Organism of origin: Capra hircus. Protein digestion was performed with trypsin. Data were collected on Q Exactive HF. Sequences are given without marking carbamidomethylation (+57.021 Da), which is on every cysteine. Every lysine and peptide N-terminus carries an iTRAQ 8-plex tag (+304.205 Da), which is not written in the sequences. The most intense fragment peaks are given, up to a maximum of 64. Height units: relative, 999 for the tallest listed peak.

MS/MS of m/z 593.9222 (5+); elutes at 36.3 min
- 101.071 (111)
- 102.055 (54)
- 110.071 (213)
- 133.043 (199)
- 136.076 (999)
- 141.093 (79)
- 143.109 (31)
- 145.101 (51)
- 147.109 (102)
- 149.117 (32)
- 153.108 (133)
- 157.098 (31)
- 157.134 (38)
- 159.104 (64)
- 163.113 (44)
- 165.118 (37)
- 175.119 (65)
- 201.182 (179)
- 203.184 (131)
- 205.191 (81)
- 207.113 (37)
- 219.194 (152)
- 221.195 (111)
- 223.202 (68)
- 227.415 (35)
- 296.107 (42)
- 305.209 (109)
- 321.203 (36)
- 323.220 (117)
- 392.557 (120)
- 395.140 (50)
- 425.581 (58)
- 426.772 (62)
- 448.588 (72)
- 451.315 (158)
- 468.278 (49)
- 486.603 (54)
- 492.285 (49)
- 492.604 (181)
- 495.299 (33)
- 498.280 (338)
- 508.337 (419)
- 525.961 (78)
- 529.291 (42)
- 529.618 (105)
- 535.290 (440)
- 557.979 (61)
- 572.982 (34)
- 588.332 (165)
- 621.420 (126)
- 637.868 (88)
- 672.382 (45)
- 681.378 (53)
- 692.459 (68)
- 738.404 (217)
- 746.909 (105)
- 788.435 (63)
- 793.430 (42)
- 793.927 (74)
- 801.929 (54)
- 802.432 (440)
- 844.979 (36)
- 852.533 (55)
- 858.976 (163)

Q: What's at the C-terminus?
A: Lysine, K.

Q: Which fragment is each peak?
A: 451.315 (y1+ +K), 508.337 (y2+ +G), 621.420 (y3+ +I), 692.459 (y4+ +A), 852.533 (b2+ +KD), 426.772 (b2++), 495.299 (b3++ +H), 588.332 (b5++ +AD), 392.557 (b5+++), 637.868 (b6++ +V), 425.581 (b6+++), 681.378 (b7++ +S), 738.404 (b8++ +N), 492.604 (b8+++), 802.432 (b9++ +Q), 535.290 (b9+++), 858.976 (b10++ +L), 572.982 (b10+++), 672.382 (b7-H2O++), 793.430 (b9-H2O++), 793.927 (b9-NH3++), 101.071 (immonium Q), 110.071 (immonium H), 133.043 (immonium C(cam)), 136.076 (immonium Y), 305.209 (tag ion)

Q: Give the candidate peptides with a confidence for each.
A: KDHADVSNQLYACYAIGK
Posterior probability: 99%

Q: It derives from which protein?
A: Vacuolar proton pump subunit B (ATP6V1B2, A0A452EXC9), residues 413 to 430; the same sequence is also encoded elsewhere (other genes: 3).

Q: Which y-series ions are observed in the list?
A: y1, y2, y3 and y4.